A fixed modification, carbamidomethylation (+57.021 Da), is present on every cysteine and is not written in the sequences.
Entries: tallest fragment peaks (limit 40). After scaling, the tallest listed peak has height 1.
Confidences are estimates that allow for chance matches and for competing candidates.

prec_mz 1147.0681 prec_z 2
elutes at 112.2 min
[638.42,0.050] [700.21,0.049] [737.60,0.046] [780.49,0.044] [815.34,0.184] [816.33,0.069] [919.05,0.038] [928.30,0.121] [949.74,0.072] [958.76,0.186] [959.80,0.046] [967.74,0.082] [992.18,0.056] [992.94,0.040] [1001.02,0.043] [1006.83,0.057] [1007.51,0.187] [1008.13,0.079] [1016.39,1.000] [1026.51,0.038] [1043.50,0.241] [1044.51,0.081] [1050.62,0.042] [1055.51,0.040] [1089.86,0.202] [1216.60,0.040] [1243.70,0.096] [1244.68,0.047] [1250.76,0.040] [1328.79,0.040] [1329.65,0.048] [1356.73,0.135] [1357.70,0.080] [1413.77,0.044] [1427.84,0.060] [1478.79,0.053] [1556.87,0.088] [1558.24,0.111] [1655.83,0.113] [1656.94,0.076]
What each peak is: y5+ at 638.42 | b6+ at 700.21 | y6+ at 737.60 | b7+ at 815.34 | b7+ M+1 at 816.33 | b8+ or b17++ at 928.30 | b9-NH3+ at 1026.51 | b9+ at 1043.50 | b9+ M+1 at 1044.51 | y9+ at 1050.62 | y19++ at 1089.86 | b11+ at 1243.70 | b11+ M+1 at 1244.68 | y11+ at 1250.76 | a12+ at 1328.79 | b12+ at 1356.73 | b12+ M+1 at 1357.70 | b13+ at 1427.84 | y13+ at 1478.79 | b14+ at 1556.87 | b15+ at 1655.83 | b15+ M+1 at 1656.94
ID: DNSRNLDLDSIIAEVKAQYE, possible / DNNRSLDLDSIIAEVKAQYE, possible
The evidence is split between these peptides.
Neutral mass: 2292.122 Da

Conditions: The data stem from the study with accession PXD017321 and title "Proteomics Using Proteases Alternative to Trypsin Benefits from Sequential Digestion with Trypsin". Species of origin: Schizosaccharomyces pombe OY26. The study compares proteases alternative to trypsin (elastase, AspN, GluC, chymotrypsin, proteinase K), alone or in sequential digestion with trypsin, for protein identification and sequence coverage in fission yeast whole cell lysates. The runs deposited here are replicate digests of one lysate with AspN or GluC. Sample conditions: strain: oy26; material: whole cell lysate; extract: in-gel digest with AspN. Digestion was done with Asp-N. MS2 spectra: CID, acquired on LTQ Orbitrap Elite. MS2 resolution: low (0.5 m/z tolerance).